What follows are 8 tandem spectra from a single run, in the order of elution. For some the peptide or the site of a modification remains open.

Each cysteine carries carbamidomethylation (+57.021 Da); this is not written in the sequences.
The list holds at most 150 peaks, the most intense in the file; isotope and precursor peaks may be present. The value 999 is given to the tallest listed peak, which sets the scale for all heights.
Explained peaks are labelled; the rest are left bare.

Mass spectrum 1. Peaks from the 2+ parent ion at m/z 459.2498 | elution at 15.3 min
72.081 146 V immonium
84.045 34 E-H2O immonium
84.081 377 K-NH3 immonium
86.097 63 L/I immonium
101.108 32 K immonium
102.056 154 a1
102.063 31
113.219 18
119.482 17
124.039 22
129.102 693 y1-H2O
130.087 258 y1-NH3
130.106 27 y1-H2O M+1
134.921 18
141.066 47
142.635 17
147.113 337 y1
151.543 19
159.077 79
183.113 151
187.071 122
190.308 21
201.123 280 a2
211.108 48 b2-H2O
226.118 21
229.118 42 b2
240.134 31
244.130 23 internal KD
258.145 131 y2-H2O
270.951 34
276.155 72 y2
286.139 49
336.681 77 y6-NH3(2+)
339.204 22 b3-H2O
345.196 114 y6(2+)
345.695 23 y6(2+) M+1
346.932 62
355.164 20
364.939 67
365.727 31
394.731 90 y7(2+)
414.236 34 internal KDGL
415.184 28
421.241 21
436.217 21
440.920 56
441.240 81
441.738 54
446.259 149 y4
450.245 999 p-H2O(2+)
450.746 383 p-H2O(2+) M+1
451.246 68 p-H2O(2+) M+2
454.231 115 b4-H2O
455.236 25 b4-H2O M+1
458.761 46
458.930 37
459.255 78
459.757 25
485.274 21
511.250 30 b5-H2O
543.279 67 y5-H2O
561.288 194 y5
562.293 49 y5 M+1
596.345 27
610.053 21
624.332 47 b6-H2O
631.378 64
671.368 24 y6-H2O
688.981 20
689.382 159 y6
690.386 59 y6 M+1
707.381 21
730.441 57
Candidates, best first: {"EVKDGLEK": "98%"}
Share of listed intensity explained: 78% | Order not shown by the fragments: G5-L6
Probable co-eluting peptide: GEVENKLK, charge 2, m/z 458.76; its peaks: 187.071 is b2, 286.139 is b3, 415.184 is b4, 631.378 is y5, 730.441 is y6

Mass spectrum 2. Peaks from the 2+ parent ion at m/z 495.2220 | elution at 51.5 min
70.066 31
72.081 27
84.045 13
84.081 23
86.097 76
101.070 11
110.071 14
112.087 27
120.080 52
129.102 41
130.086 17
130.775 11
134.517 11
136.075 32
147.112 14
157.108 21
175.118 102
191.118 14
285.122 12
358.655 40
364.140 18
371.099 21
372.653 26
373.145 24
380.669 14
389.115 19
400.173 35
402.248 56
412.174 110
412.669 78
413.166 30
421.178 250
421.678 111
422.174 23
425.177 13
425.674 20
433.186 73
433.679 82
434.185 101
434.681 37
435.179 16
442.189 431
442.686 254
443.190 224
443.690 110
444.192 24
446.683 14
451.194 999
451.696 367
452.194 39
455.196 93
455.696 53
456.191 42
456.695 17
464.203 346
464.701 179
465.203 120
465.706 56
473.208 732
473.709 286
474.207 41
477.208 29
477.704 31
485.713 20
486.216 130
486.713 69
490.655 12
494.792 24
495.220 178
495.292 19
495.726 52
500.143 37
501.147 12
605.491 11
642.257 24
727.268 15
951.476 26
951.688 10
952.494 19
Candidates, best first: unknown

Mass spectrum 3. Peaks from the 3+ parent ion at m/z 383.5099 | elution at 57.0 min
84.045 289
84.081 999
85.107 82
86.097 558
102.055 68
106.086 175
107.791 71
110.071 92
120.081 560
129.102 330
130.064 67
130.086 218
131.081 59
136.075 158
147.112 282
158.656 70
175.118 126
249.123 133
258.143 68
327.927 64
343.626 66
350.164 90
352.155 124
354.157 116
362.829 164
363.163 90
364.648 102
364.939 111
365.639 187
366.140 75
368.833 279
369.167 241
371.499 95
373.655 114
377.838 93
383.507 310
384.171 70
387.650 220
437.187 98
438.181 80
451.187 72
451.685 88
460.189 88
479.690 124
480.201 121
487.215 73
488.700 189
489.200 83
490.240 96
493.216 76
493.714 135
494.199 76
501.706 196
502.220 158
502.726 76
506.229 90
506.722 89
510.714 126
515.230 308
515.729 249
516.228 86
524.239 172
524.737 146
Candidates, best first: unknown

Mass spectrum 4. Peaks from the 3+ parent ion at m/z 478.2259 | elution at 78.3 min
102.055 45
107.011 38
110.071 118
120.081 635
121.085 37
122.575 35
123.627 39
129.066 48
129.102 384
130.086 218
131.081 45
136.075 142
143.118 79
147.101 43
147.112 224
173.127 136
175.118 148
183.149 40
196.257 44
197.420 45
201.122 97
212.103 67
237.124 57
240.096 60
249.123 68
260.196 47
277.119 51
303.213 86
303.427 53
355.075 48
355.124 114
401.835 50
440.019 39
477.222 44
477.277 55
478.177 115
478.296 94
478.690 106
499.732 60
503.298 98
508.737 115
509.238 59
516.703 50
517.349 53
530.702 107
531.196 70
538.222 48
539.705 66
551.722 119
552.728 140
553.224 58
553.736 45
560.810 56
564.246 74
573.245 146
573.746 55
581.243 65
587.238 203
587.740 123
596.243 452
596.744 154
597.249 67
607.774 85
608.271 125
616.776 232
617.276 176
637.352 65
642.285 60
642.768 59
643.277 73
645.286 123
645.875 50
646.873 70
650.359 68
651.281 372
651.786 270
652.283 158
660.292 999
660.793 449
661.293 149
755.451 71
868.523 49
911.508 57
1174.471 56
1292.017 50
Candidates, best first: unknown

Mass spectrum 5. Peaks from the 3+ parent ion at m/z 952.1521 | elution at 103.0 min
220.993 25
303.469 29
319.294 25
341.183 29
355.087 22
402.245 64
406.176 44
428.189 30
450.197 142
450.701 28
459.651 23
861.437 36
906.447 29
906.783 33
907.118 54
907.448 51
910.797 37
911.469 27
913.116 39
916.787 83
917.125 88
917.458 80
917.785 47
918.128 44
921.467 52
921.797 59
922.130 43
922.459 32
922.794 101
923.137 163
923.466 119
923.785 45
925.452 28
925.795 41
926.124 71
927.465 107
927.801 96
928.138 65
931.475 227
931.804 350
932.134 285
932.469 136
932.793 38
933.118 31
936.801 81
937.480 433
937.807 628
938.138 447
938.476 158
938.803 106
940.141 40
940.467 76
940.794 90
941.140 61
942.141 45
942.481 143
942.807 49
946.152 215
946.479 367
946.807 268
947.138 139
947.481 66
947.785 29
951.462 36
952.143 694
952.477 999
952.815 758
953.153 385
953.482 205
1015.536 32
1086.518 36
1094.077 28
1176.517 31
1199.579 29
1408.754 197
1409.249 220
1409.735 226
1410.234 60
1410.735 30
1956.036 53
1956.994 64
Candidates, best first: unknown

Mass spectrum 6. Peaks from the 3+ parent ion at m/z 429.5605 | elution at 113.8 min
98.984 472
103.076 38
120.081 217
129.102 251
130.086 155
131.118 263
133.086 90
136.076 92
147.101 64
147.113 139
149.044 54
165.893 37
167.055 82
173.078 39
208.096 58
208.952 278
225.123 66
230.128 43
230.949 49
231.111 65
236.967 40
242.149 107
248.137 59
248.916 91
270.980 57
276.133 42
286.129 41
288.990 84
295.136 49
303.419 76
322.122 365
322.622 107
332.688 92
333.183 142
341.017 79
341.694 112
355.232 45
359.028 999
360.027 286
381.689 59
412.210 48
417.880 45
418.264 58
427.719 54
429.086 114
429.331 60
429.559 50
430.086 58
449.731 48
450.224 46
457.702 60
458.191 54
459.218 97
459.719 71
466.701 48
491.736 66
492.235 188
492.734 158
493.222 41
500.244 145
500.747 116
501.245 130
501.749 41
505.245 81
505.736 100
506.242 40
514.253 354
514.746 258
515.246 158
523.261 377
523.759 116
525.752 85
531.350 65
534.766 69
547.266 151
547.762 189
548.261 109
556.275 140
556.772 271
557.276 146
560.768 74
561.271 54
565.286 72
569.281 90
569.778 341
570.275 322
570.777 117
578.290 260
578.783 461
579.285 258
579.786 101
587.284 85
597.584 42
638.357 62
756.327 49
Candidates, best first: unidentified

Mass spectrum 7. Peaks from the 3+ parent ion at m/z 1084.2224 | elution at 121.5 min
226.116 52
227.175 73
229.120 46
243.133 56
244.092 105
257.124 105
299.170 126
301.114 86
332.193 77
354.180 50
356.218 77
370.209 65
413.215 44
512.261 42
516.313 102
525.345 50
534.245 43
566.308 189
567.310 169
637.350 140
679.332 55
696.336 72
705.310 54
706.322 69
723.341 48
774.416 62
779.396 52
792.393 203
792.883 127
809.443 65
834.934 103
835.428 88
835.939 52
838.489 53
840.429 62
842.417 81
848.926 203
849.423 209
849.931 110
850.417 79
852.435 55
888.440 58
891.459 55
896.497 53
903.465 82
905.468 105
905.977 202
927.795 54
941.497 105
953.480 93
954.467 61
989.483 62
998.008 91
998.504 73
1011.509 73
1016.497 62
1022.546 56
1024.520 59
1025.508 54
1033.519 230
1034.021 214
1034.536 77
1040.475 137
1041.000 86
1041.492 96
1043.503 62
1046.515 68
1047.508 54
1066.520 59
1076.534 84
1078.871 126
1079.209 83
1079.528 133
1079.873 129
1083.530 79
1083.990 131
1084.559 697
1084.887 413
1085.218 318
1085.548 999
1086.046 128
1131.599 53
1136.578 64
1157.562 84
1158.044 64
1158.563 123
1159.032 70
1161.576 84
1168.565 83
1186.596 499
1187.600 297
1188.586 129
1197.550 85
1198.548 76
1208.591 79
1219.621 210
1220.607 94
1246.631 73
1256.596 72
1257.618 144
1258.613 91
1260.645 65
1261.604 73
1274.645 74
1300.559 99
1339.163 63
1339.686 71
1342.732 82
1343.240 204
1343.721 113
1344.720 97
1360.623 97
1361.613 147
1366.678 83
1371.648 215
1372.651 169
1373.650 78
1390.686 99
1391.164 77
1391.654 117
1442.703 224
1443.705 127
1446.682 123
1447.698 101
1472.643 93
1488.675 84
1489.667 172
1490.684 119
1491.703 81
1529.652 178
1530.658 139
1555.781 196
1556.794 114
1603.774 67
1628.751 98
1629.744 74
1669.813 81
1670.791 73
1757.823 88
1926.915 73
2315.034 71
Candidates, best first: unassigned
Part of the spectrum fits: NEGFKELLDTLADHLLANAPESVEEALGQK, charge 3, m/z 1084.55; its peaks: 244.092 is b2, 301.114 is b3, 332.193 is y3, 516.313 is y5, 1046.515 is b9, 1186.596 is y11, 1260.645 is b11, 1442.703 is y14

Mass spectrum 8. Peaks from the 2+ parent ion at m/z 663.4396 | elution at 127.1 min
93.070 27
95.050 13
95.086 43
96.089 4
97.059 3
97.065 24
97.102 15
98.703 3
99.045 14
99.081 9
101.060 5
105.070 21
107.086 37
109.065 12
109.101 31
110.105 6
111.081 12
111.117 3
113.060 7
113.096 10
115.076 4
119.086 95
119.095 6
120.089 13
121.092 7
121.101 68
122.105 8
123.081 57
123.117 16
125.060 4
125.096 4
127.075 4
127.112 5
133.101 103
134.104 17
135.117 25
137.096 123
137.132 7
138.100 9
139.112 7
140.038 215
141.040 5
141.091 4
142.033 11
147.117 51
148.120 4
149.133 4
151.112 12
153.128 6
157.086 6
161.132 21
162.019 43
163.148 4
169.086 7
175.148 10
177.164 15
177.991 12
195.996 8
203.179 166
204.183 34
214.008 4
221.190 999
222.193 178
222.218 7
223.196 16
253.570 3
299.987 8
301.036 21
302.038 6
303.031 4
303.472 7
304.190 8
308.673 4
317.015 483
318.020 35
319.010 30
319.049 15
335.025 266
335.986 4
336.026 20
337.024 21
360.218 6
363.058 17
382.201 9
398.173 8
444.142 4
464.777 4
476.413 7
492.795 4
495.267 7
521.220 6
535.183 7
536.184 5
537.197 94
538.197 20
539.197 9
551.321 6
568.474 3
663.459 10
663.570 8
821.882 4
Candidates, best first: no confident match

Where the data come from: Organism: Bacillus atrophaeus ATCC 9372. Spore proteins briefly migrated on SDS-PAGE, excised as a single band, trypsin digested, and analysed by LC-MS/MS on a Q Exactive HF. The digestion used trypsin. Measurements were performed with Q Exactive HF as the instrument.